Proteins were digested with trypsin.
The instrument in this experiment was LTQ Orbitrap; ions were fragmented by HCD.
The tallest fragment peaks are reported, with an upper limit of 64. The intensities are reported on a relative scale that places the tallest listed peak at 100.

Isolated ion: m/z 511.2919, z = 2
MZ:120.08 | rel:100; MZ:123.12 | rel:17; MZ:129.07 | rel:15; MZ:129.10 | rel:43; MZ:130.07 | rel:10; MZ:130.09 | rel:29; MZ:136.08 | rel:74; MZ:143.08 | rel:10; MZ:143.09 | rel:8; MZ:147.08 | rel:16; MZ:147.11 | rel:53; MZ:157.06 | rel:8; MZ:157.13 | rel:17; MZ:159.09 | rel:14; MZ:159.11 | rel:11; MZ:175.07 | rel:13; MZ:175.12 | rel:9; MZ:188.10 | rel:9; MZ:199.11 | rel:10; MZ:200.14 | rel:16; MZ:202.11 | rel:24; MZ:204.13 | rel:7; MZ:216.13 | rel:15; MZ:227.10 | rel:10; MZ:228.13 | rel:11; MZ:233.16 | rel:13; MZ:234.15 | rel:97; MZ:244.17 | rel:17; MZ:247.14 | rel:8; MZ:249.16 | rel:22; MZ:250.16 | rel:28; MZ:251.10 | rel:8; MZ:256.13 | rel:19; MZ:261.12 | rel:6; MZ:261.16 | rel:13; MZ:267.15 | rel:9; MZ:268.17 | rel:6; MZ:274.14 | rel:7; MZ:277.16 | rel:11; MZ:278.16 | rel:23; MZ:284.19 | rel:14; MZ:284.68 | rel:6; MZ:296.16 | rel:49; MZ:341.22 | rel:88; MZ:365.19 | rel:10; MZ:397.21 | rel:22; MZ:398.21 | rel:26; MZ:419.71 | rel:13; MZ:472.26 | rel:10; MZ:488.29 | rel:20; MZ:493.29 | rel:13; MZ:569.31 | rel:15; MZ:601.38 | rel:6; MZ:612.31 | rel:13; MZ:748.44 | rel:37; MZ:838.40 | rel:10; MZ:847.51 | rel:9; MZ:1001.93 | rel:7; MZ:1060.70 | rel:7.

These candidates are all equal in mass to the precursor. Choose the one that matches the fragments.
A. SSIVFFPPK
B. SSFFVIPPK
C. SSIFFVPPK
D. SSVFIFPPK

D.

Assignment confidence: 0.99
Matched peaks: 120.08 is F immonium, 129.10 is y1-H2O, 130.09 is y1-NH3, 147.08 is a2, 147.11 is y1, 157.06 is b2-H2O, 175.07 is b2, 244.17 is y2, 256.13 is b3-H2O, 274.14 is b3, 341.22 is y3, 488.29 is y4, 601.38 is y5, 748.44 is y6, 847.51 is y7